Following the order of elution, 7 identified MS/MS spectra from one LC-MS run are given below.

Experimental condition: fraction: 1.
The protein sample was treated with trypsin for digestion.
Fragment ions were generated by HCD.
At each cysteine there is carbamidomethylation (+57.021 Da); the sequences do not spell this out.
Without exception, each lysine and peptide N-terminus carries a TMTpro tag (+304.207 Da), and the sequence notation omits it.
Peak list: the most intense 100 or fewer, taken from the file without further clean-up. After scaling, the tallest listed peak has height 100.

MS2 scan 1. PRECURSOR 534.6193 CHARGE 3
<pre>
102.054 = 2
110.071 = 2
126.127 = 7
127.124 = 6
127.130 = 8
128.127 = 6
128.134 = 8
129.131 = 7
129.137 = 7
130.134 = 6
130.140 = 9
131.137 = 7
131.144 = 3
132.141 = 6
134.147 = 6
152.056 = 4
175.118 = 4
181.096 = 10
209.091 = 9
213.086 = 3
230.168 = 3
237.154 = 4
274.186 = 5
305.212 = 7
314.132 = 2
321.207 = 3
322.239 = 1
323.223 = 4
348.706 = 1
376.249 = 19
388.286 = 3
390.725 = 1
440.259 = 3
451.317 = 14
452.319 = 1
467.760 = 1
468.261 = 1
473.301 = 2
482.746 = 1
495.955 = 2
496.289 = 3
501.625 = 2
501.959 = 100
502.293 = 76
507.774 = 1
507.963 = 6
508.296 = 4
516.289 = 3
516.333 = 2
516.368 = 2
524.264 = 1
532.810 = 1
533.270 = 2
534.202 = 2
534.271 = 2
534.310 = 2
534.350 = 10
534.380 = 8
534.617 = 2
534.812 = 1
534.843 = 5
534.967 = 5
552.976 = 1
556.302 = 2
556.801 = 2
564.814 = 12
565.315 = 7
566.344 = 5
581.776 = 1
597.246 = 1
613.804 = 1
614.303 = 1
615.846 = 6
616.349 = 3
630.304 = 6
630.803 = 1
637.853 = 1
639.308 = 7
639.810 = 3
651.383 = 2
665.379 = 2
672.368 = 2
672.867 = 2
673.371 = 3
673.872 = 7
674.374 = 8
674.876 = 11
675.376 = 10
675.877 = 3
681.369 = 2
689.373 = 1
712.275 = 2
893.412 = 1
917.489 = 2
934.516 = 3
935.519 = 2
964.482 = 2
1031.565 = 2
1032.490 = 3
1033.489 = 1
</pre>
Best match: APPPGPSRPS[Phospho]VR (fairly high, 95%)
Assignments: {"126.127": "reporter ion", "127.124": "reporter ion", "127.130": "reporter ion", "128.127": "reporter ion", "128.134": "reporter ion", "129.131": "reporter ion", "129.137": "reporter ion", "130.134": "reporter ion", "130.140": "reporter ion", "131.137": "reporter ion", "131.144": "reporter ion", "132.141": "reporter ion", "134.147": "reporter ion", "175.118": "y1", "274.186": "y2", "305.212": "intact tag", "376.249": "b1", "390.725": "y7-H3PO4++", "440.259": "y4-H3PO4", "467.760": "y9-H3PO4++", "468.261": "y9-H3PO4++ isotope", "473.301": "b2", "501.959": "p-H3PO4+++", "502.293": "p-H3PO4+++ isotope", "516.289": "y10-H3PO4++", "532.810": "b8++", "533.270": "internal PPPGPS", "534.617": "p+++", "564.814": "y11-H3PO4++", "565.315": "y11-H3PO4++ isotope", "613.804": "y11++", "614.303": "y11++ isotope", "615.846": "b10-H3PO4++", "616.349": "b10-H3PO4++ isotope", "665.379": "b11-H3PO4++", "934.516": "y9-H3PO4", "935.519": "y9-H3PO4 isotope", "1031.565": "y10-H3PO4", "1032.490": "y9", "1033.489": "y9 isotope"}

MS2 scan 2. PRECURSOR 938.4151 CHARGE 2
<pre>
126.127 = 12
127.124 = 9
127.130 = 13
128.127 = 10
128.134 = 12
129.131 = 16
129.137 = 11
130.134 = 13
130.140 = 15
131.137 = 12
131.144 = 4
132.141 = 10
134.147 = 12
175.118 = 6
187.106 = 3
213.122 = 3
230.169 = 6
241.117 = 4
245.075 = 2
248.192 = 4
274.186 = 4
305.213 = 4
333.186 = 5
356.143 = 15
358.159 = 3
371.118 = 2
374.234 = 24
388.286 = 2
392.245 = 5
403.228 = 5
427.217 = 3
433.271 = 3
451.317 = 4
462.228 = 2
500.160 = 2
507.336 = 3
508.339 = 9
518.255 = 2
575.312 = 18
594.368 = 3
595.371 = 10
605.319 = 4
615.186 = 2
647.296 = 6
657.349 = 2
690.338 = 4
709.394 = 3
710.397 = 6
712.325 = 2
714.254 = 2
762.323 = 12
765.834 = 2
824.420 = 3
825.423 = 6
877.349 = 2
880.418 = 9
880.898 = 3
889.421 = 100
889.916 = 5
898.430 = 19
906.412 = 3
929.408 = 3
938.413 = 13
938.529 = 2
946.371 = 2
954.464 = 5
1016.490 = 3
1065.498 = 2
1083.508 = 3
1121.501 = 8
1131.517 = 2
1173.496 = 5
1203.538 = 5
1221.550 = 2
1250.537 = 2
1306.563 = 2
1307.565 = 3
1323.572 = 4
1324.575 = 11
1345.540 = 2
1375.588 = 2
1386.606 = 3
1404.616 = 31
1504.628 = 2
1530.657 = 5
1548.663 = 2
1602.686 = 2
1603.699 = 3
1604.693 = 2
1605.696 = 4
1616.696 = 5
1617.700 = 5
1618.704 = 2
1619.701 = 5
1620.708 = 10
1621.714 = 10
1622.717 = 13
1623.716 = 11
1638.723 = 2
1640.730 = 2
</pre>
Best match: S[Phospho]PGESQSEDIEASR (high, 99%)
Assignments: {"126.127": "reporter ion", "127.124": "reporter ion", "127.130": "reporter ion", "128.127": "reporter ion", "128.134": "reporter ion", "129.131": "reporter ion", "129.137": "reporter ion", "130.134": "reporter ion", "130.140": "reporter ion", "131.137": "reporter ion", "131.144": "reporter ion", "132.141": "reporter ion", "134.147": "reporter ion", "175.118": "y1", "305.213": "intact tag", "333.186": "y3", "358.159": "internal EDI", "462.228": "y4", "575.312": "y5", "657.349": "b4-H3PO4", "690.338": "y6", "889.421": "p-H3PO4++", "889.916": "p-H3PO4++ isotope", "906.412": "y8", "929.408": "p-H2O++", "938.413": "p++", "1121.501": "y10", "1203.538": "b9-H3PO4", "1250.537": "y11", "1307.565": "y12", "1386.606": "y13-H2O", "1404.616": "y13"}

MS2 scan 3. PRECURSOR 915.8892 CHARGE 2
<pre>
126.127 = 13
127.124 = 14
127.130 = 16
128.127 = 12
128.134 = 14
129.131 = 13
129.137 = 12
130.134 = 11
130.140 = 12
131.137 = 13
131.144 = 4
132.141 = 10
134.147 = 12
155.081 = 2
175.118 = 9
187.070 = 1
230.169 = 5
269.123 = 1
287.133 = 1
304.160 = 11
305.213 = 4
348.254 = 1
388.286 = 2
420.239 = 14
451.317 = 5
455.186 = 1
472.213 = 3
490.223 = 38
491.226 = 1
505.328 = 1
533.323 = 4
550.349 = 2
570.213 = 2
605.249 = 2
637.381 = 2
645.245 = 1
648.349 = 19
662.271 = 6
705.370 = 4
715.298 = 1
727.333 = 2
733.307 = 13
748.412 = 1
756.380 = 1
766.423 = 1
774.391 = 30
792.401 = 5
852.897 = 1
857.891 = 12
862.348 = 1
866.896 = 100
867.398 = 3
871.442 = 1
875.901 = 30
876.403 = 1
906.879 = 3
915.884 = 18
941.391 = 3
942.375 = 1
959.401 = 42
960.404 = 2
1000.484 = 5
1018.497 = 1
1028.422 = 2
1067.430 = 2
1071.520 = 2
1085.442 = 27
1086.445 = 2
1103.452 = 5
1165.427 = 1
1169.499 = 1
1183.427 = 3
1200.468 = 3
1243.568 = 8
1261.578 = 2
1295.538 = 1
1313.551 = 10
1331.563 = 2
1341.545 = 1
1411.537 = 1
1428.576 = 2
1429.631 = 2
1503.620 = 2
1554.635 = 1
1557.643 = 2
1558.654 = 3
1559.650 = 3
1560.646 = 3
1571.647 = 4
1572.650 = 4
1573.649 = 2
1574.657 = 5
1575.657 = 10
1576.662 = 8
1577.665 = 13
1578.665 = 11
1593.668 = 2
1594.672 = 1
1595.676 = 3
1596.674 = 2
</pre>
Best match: DLDGS[Phospho]PEAGDGEER (high, 99%)
Assignments: {"126.127": "reporter ion", "127.124": "reporter ion", "127.130": "reporter ion", "128.127": "reporter ion", "128.134": "reporter ion", "129.131": "reporter ion", "129.137": "reporter ion", "130.134": "reporter ion", "130.140": "reporter ion", "131.137": "reporter ion", "131.144": "reporter ion", "132.141": "reporter ion", "134.147": "reporter ion", "175.118": "y1", "187.070": "internal GE", "287.133": "y2-NH3", "304.160": "y2", "305.213": "intact tag", "420.239": "b1", "472.213": "y4-H2O", "490.223": "y4", "491.226": "y4 isotope", "505.328": "a2", "533.323": "b2", "605.249": "y5", "645.245": "y6-NH3", "648.349": "b3", "662.271": "y6", "705.370": "b4", "715.298": "y7-H2O", "733.307": "y7", "774.391": "b5-H3PO4", "862.348": "y8", "866.896": "p-H3PO4++", "867.398": "p-H3PO4++ isotope", "871.442": "b6-H3PO4", "906.879": "p-H2O++", "915.884": "p++", "941.391": "y9-H2O", "942.375": "y9-NH3", "959.401": "y9", "960.404": "y9 isotope", "1000.484": "b7-H3PO4", "1028.422": "y10-H3PO4", "1071.520": "b8-H3PO4", "1085.442": "y11-H3PO4", "1086.445": "y11-H3PO4 isotope", "1169.499": "b8", "1183.427": "y11", "1200.468": "y12-H3PO4", "1243.568": "b10-H3PO4", "1313.551": "y13-H3PO4", "1341.545": "b10", "1411.537": "y13", "1429.631": "b12-H3PO4"}

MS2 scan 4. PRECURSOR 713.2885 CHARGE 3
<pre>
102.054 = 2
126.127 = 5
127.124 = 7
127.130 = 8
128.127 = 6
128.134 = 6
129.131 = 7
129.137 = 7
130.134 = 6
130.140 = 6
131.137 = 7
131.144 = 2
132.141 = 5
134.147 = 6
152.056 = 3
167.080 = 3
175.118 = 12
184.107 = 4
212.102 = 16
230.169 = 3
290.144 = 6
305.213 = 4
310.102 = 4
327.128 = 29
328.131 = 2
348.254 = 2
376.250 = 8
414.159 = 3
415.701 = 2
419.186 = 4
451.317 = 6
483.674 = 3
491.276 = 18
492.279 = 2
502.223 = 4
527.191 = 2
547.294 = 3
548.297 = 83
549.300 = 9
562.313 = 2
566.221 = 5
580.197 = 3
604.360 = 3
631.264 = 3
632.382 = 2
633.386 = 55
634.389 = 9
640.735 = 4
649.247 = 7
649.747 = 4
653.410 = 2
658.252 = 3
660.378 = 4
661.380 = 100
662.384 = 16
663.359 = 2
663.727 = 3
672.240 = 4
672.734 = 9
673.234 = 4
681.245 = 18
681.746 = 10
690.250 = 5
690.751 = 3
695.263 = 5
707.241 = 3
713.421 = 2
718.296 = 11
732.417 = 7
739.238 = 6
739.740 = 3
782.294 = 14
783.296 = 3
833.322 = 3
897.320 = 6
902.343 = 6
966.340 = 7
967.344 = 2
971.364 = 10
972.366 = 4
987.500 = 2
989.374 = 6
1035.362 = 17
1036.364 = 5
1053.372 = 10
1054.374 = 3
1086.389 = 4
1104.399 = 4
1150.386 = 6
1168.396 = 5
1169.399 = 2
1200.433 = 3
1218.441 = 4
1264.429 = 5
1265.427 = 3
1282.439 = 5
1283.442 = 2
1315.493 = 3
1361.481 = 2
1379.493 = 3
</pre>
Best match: ADGIPNDSS[Phospho]DSEM[Oxidation]EDR (high, 98%)
Assignments: {"102.054": "imm(E)", "126.127": "reporter ion", "127.124": "reporter ion", "127.130": "reporter ion", "128.127": "reporter ion", "128.134": "reporter ion", "129.131": "reporter ion", "129.137": "reporter ion", "130.134": "reporter ion", "130.140": "reporter ion", "131.137": "reporter ion", "131.144": "reporter ion", "132.141": "reporter ion", "134.147": "reporter ion", "175.118": "y1", "184.107": "internal PN-CO", "212.102": "internal PN", "290.144": "y2", "305.213": "intact tag", "327.128": "internal PND", "328.131": "internal PND isotope", "348.254": "a1", "376.250": "b1", "414.159": "internal PNDS", "419.186": "y3", "483.674": "y8-H3PO4++", "491.276": "b2", "492.279": "b2 isotope", "502.223": "y4-CH4SO", "527.191": "y9-H3PO4++", "548.297": "b3", "549.300": "b3 isotope", "566.221": "y4", "631.264": "y5-CH4SO", "633.386": "a4", "634.389": "a4 isotope", "661.380": "b4", "662.384": "b4 isotope", "690.250": "y12-H3PO4++", "690.751": "y12-H3PO4++ isotope", "695.263": "y5", "707.241": "y12-CH4SO++", "718.296": "y6-CH4SO", "739.238": "y12++", "739.740": "y12++ isotope", "782.294": "y6", "783.296": "y6 isotope", "833.322": "y7-CH4SO", "897.320": "y7", "966.340": "y8-H3PO4", "967.344": "y8-H3PO4 isotope", "987.500": "b7", "1053.372": "y9-H3PO4", "1054.374": "y9-H3PO4 isotope", "1168.396": "y10-H3PO4", "1169.399": "y10-H3PO4 isotope", "1282.439": "y11-H3PO4", "1283.442": "y11-H3PO4 isotope", "1379.493": "y12-H3PO4"}

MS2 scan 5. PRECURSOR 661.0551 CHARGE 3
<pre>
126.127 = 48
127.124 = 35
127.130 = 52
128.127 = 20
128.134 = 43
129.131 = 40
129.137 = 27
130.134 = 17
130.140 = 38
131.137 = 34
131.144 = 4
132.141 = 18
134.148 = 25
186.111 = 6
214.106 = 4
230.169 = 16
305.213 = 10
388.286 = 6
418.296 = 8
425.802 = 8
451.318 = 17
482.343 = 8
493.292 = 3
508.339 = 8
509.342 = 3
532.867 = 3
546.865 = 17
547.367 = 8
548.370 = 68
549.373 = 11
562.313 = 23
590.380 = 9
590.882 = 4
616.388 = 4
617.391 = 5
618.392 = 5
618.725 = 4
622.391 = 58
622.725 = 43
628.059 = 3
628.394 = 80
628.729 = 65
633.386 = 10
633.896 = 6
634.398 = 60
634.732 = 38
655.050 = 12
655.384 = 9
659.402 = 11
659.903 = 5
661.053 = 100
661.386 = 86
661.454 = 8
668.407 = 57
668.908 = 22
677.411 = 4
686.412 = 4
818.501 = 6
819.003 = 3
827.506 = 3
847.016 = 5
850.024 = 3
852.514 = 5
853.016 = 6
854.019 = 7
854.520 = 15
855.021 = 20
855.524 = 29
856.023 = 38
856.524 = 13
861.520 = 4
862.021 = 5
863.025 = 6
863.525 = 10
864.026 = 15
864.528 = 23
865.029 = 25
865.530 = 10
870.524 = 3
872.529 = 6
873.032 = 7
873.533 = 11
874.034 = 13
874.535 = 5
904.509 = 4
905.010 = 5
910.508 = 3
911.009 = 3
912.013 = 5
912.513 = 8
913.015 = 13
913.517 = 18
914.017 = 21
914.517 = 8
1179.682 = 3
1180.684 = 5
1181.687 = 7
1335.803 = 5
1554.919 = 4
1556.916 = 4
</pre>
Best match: LKLESSS[Phospho]PK (high, 98%)
Assignments: {"126.127": "reporter ion", "127.124": "reporter ion", "127.130": "reporter ion", "128.127": "reporter ion", "128.134": "reporter ion", "129.131": "reporter ion", "129.137": "reporter ion", "130.134": "reporter ion", "130.140": "reporter ion", "131.137": "reporter ion", "131.144": "reporter ion", "132.141": "reporter ion", "134.148": "reporter ion", "305.213": "intact tag", "418.296": "b1", "425.802": "b2++", "451.318": "y1", "482.343": "b3++", "546.865": "b4++", "547.367": "b4++ isotope", "548.370": "y2", "549.373": "y2 isotope", "590.380": "b5++", "590.882": "b5++ isotope", "617.391": "y3-H3PO4", "628.394": "p-H3PO4+++", "628.729": "p-H3PO4+++ isotope", "633.896": "b6++", "655.050": "p-H2O+++", "655.384": "p-H2O+++ isotope", "661.053": "p+++", "661.386": "p+++ isotope", "668.407": "b7-H3PO4++", "668.908": "b7-H3PO4++ isotope", "1335.803": "b7-H3PO4"}

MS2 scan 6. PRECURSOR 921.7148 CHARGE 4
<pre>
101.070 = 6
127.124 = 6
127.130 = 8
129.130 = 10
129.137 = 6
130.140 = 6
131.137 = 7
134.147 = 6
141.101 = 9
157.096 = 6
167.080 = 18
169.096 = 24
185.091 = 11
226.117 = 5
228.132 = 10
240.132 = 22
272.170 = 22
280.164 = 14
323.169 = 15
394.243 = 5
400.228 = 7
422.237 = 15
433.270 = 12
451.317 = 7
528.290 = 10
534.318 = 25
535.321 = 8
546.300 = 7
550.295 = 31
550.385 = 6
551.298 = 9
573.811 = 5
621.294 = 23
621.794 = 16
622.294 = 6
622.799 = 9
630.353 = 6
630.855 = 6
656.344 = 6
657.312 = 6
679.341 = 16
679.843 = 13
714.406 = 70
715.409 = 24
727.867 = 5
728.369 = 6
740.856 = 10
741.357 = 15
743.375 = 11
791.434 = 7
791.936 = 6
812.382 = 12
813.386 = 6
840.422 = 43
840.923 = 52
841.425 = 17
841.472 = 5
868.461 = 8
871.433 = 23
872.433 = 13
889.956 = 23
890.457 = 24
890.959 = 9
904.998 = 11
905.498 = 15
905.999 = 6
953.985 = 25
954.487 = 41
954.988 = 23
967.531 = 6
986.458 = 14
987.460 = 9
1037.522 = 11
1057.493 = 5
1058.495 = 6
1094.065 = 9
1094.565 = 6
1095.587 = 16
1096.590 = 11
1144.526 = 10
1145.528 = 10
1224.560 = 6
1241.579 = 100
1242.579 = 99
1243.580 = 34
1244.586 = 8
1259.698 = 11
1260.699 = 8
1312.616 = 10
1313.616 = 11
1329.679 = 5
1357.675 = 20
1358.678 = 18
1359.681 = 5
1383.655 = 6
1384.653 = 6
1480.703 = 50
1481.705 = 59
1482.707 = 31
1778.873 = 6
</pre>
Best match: QTPT[Phospho]PPTHLPPQVQPSLPAAPSADQSQQQPR (fairly high, 90%)
Assignments: {"101.070": "imm(Q)", "127.124": "reporter ion", "127.130": "reporter ion", "129.130": "reporter ion", "129.137": "reporter ion", "130.140": "reporter ion", "131.137": "reporter ion", "134.147": "reporter ion", "141.101": "internal PA-CO", "157.096": "internal PS-CO", "167.080": "internal PS-H2O", "169.096": "internal PA", "185.091": "internal PS", "226.117": "internal PQ", "228.132": "internal QV", "240.132": "internal PAA", "272.170": "y2", "323.169": "internal PPQ", "400.228": "y3", "422.237": "internal PPQV", "433.270": "b1", "528.290": "y4", "534.318": "b2", "535.321": "b2 isotope", "546.300": "internal PPTHL", "550.295": "internal PPQVQ", "551.298": "internal PPQVQ isotope", "573.811": "b8-H3PO4++", "621.294": "y11++", "621.794": "y11++ isotope", "622.294": "y11++ 2nd isotope", "622.799": "y11++ 3rd isotope", "630.353": "b9-H3PO4++", "630.855": "b9-H3PO4++ isotope", "656.344": "y5", "679.341": "b9++", "679.843": "b9++ isotope", "714.406": "b4-H3PO4", "715.409": "b4-H3PO4 isotope", "727.867": "b10++", "728.369": "b10++ isotope", "740.856": "y14++", "741.357": "y14++ isotope", "743.375": "y6", "791.434": "b12-H3PO4++", "791.936": "b12-H3PO4++ isotope", "812.382": "b4", "813.386": "b4 isotope", "840.422": "b12++", "840.923": "b12++ isotope", "841.425": "b12++ 2nd isotope", "871.433": "y7", "872.433": "y7 isotope", "889.956": "b13++", "890.457": "b13++ isotope", "890.959": "b13++ 2nd isotope", "904.998": "b14-H3PO4++", "905.498": "b14-H3PO4++ isotope", "905.999": "b14-H3PO4++ 2nd isotope", "953.985": "b14++", "954.487": "b14++ isotope", "954.988": "b14++ 2nd isotope", "986.458": "y8", "987.460": "y8 isotope", "1037.522": "b16-NH3++", "1057.493": "y9", "1058.495": "y9 isotope", "1094.065": "b17-NH3++", "1094.565": "b17-NH3++ isotope", "1144.526": "y10", "1145.528": "y10 isotope", "1224.560": "y11-NH3", "1241.579": "y11", "1242.579": "y11 isotope", "1243.580": "y11 2nd isotope", "1244.586": "y11 3rd isotope", "1259.698": "b9-H3PO4", "1260.699": "b9-H3PO4 isotope", "1312.616": "y12", "1313.616": "y12 isotope", "1329.679": "a9", "1357.675": "b9", "1358.678": "b9 isotope", "1359.681": "b9 2nd isotope", "1383.655": "y13", "1384.653": "y13 isotope", "1480.703": "y14", "1481.705": "y14 isotope", "1482.707": "y14 2nd isotope"}

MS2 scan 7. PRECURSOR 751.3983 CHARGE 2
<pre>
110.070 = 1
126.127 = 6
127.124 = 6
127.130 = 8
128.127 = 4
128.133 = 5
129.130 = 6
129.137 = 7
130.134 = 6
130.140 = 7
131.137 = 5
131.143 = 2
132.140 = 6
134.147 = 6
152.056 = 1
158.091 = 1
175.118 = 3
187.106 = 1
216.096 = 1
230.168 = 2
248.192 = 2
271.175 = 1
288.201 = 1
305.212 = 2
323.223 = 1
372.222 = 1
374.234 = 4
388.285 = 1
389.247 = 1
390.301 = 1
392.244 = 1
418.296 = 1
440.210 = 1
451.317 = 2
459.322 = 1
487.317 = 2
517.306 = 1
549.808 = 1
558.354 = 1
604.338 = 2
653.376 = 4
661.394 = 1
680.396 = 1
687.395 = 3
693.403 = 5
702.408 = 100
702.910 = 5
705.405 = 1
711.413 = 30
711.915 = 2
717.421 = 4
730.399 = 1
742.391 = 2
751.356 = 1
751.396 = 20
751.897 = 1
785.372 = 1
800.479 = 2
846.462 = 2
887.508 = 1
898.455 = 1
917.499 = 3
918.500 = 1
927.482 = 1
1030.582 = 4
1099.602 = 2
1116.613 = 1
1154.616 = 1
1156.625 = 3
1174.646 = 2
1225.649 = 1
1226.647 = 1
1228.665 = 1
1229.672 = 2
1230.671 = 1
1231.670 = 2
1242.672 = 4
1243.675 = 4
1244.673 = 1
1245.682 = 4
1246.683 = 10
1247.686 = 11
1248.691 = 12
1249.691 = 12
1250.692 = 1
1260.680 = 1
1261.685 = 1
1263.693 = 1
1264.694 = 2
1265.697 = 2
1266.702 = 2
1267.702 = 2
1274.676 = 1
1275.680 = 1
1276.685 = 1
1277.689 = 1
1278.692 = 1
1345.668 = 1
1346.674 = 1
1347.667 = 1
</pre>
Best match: S[Phospho]IAEISQTLR (fairly high, 95%)
Assignments: {"126.127": "reporter ion", "127.124": "reporter ion", "127.130": "reporter ion", "128.127": "reporter ion", "128.133": "reporter ion", "129.130": "reporter ion", "129.137": "reporter ion", "130.134": "reporter ion", "130.140": "reporter ion", "131.137": "reporter ion", "131.143": "reporter ion", "132.140": "reporter ion", "134.147": "reporter ion", "158.091": "y1-NH3", "175.118": "y1", "216.096": "internal SQ", "271.175": "y2-NH3", "288.201": "y2", "305.212": "intact tag", "372.222": "y3-NH3", "389.247": "y3", "487.317": "b2-H3PO4", "517.306": "y4", "558.354": "b3-H3PO4", "604.338": "y5", "687.395": "b4-H3PO4", "702.408": "p-H3PO4++", "702.910": "p-H3PO4++ isotope", "717.421": "y6", "742.391": "p-H2O++", "751.396": "p++", "751.897": "p++ isotope", "785.372": "b4", "800.479": "b5-H3PO4", "846.462": "y7", "887.508": "b6-H3PO4", "898.455": "b5", "917.499": "y8", "918.500": "y8 isotope", "1030.582": "y9", "1116.613": "b8-H3PO4"}